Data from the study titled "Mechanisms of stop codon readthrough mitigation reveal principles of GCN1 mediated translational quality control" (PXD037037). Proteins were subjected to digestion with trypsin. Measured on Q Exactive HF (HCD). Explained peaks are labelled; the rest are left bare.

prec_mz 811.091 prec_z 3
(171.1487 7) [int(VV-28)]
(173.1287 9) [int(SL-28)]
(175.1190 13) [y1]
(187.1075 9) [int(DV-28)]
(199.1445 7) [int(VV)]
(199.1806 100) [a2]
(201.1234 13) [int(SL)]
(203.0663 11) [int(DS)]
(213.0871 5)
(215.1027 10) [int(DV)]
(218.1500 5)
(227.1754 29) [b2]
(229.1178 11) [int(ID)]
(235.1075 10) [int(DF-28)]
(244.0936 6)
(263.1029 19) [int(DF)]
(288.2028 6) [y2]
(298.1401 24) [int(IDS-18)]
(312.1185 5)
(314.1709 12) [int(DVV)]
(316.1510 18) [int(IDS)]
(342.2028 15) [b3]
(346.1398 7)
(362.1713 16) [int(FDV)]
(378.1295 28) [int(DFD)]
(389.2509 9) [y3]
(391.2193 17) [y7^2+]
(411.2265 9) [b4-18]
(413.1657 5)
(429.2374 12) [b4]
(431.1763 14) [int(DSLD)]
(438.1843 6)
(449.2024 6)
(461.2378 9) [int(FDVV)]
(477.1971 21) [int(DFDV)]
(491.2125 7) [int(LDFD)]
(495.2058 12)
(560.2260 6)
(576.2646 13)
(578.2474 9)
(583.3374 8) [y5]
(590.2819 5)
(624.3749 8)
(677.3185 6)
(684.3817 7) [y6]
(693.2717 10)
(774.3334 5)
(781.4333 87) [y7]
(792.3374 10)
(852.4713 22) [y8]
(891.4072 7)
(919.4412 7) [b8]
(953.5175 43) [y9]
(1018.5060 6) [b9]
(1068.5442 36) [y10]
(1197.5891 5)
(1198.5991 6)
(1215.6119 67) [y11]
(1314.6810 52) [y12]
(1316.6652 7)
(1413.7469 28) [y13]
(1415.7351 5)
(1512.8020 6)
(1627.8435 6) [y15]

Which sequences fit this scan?
LIDSLDFDVVVFDTAPTGHTLR, 0.99